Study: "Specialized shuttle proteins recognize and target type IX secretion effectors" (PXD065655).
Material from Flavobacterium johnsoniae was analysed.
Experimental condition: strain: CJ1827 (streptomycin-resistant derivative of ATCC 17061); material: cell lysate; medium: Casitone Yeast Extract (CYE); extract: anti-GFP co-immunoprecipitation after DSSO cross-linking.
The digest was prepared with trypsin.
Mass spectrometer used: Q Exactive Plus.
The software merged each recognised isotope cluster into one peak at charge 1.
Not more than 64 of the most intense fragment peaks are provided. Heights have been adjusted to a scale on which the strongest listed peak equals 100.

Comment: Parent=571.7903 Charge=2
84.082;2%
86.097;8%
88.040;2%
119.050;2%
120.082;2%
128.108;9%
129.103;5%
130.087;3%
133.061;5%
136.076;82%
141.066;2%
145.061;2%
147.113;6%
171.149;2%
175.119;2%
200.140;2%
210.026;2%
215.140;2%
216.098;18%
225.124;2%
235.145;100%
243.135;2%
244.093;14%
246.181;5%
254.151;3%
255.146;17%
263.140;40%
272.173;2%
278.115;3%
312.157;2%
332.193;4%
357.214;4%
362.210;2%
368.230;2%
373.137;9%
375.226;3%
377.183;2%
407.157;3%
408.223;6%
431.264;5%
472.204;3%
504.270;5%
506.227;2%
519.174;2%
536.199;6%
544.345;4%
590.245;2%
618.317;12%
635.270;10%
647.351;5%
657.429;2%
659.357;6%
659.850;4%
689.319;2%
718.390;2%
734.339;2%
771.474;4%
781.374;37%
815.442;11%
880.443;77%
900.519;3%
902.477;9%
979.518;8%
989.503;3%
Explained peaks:
| m/z | ion |
|---|---|
| 147.113 | y1 +K |
| 246.181 | y2 +V |
| 375.226 | y3 +E |
| 504.270 | y4 +E |
| 618.317 | y5 +N |
| 781.374 | y6 +Y |
| 880.443 | y7 +V |
| 979.518 | y8 +V |
| 263.140 | b2 +YV |
| 362.210 | b3 +V |
| 129.103 | y1-H2O |
| 130.087 | y1-NH3 |
| 357.214 | y3-H2O |
| 235.145 | a2 |
| 216.098 | NE-CO internal |
| 244.093 | NE internal |
| 278.115 | YN internal |
| 373.137 | NEE internal |
| 377.183 | VYN internal |
| 407.157 | YNE internal |
| 472.204 | NEEV internal |
| 506.227 | VYNE internal |
| 536.199 | YNEE internal |
| 84.082 | imm(K-NH3) |
| 136.076 | imm(Y) |
Sequence: YVVYNEEVK (0.99)
Mods: none | Formula: C53H79N11O17 | Monoisotopic mass: 1141.5655 Da | Share of listed intensity explained: 74% | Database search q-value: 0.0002 | Protein match: S9 family peptidase (BKM63_04385, A0A1J7CCD4) | Protein's organism: Flavobacterium johnsoniae | Neutral mass: 1141.566 Da | Stretches of unproven order: none